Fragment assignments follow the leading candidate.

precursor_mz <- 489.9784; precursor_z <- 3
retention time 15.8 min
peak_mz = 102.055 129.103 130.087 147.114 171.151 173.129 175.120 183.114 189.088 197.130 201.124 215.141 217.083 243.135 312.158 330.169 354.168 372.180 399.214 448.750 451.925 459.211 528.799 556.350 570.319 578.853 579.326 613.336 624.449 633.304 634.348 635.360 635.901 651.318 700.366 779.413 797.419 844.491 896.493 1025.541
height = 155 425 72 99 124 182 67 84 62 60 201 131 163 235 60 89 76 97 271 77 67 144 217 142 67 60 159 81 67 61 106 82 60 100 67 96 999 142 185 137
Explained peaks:
mz,ion
147.11,y(1) +K
634.35,y(5)
844.49,y(7) +PL
578.85,y(10)^2 +KAL
624.45,b(6)
129.10,y(1)-H2O
130.09,y(1)-NH3
171.15,a(2)
102.06,immonium E
Suggested sequence: VVIKALPLEEKTK (90%)
Molecular formula: C68H122N16O19
Mass error: +4.2 ppm
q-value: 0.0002
Protein match: Co-chaperonin GroES (groES, A0A8S0XB40)
Location: 10-22
Organism: Acididesulfobacillus acetoxydans
Further peaks fit a co-eluting peptide: LSELEVPSHETVK/3 at m/z 489.93, with b(2) 201.12, b(3) 330.17, y(5) 613.34, y(6) 700.37, y(7) 797.42, y(8) 896.49, y(9) 1025.54

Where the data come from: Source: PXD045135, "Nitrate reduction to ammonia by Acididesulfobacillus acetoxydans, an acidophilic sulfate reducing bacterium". Taxonomy: Acididesulfobacillus acetoxydans. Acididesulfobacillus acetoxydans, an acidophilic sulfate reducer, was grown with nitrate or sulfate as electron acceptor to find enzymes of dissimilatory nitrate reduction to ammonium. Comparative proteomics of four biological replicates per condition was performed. Sample conditions: strain: DSM 29876; material: cells; medium: anoxic basal medium with glycerol and yeast extract; time: mid-exponential phase; treatment: sulfate as electron acceptor (20 mM sulfate). Digested with trypsin. Acquisition: HCD on Orbitrap Exploris 480.